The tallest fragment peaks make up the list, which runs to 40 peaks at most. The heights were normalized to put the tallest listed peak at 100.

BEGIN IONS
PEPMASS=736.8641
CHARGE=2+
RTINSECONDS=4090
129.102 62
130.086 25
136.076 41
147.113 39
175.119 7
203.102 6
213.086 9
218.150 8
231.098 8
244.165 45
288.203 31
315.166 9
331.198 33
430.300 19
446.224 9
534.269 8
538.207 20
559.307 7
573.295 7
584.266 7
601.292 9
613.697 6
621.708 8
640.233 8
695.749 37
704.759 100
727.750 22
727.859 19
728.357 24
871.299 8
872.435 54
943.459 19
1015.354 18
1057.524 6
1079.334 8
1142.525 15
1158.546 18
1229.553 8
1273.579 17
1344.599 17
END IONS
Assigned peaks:
147.113 → y1 +K
244.165 → y2 +P
331.198 → y3 +S
446.224 → y4 +D
559.307 → y5 +I
872.435 → y8 +PTD
943.459 → y9 +A
1057.524 → y10 +N
1158.546 → y11 +T
1273.579 → y12 +D
315.166 → b3 +KAD
601.292 → b6 +TNA
1142.525 → b11
1229.553 → b12 +S
129.102 → y1-H2O
130.086 → y1-NH3
584.266 → b6-NH3
573.295 → a6
727.859 → precursor-H2O^2
728.357 → precursor-NH3^2
Plausible peptides: {"KADTNAPTDIDSPK": "99%"}
Theoretical neutral mass: 1471.7155 Da
Bond coverage: 10 of 13
Protein: Tenascin-N (TNN, Q9UQP3)
Protein positions: 611-624
Protein's organism: Homo sapiens
Observed mass: 1471.714 Da
Order not fixed by the main ion series: K1-A2, P7-D9

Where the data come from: Sample source (organism): Homo sapiens. Digestion enzyme: trypsin. Which fragmentation method? HCD.